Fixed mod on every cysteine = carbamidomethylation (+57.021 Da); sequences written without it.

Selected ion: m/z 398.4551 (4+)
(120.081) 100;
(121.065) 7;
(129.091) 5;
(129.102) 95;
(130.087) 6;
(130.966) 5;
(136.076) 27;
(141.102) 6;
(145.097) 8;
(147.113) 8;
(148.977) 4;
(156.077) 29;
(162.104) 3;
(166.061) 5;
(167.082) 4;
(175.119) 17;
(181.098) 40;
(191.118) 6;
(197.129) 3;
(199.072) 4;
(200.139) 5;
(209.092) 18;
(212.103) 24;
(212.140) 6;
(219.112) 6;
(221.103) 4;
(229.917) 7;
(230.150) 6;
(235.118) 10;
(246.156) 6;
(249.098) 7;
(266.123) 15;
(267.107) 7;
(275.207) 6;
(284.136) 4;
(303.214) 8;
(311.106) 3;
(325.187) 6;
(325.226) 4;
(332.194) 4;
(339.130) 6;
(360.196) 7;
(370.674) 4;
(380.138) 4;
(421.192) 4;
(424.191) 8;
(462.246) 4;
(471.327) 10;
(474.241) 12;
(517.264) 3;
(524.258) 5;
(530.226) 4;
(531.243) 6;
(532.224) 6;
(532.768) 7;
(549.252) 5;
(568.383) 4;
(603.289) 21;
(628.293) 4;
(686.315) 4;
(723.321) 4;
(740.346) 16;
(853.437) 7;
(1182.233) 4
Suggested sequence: EPATKPNLHENNAR
Match probability: 0.99
Next best: none
Modified residues: none
Theoretical neutral mass: 1589.7910 Da
Bonds covered: 8 of 13
Source protein: Hyaluronan/mRNA-binding protein domain-containing protein (KXV57_006354, A0A229WMU7)
Residues: 47-60
Measured neutral mass: 1589.791 Da
Order taken from the database: E1-K5, P6-N7
Fragment assignments:
mz,ion
175.12,y1
209.09,b2-18
246.16,y2
360.20,y3
370.67,y6^2
474.24,y4
524.26,y9-17^2
532.77,y9^2
603.29,y5
723.32,y6-17
740.35,y6
853.44,y7

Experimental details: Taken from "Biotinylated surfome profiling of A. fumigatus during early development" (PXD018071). This sample is of Aspergillus fumigatus CEA10 origin. Conditions of this sample: strain: CEA10; extract: SDS buffer extract. Digestion protease: trypsin. The mass spectrometer was Q Exactive HF.